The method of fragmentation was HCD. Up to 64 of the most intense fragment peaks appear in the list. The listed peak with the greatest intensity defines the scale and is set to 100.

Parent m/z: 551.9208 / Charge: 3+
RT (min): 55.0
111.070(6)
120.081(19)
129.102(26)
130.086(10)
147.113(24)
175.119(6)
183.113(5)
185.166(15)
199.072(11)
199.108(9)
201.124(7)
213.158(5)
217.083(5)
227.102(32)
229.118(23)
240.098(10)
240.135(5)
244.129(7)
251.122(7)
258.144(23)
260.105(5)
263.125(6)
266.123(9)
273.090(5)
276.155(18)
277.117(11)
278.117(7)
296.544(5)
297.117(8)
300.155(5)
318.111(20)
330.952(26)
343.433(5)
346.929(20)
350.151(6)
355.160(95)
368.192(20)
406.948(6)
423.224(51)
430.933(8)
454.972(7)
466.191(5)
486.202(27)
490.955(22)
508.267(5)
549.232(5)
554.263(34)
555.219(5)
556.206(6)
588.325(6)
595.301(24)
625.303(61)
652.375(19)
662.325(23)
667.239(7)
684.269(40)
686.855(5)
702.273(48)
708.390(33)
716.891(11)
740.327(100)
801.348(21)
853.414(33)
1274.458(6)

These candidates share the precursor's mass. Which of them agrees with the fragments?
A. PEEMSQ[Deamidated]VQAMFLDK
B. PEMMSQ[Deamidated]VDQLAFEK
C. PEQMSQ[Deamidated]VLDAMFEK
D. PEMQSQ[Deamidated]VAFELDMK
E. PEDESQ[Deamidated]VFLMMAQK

Choose C, PEQMSQ[Deamidated]VLDAMFEK.

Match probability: 99%
Fragment matches: 120.081 immonium F | 129.102 y1-H2O | 130.086 y1-NH3 | 147.113 y1 | 185.166 VL-CO internal | 199.072 SQ[Deamidated]-H2O internal | 199.108 a2 | 201.124 Q[Deamidated]V-CO internal | 213.158 VL internal | 217.083 SQ[Deamidated] internal | 227.102 b2 | 229.118 Q[Deamidated]V internal | 258.144 y2-H2O | 260.105 QM internal | 276.155 y2 | 277.117 FE internal | 300.155 LDA internal | 318.111 DAM internal | 350.151 AMF internal | 355.160 b3 | 423.224 y3 | 486.202 b4 | 554.263 y4 | 555.219 b5-H2O | 556.206 b5-NH3 | 625.303 y5 | 684.269 b6-H2O | 702.273 b6 | 740.327 y6 | 801.348 b7 | 853.414 y7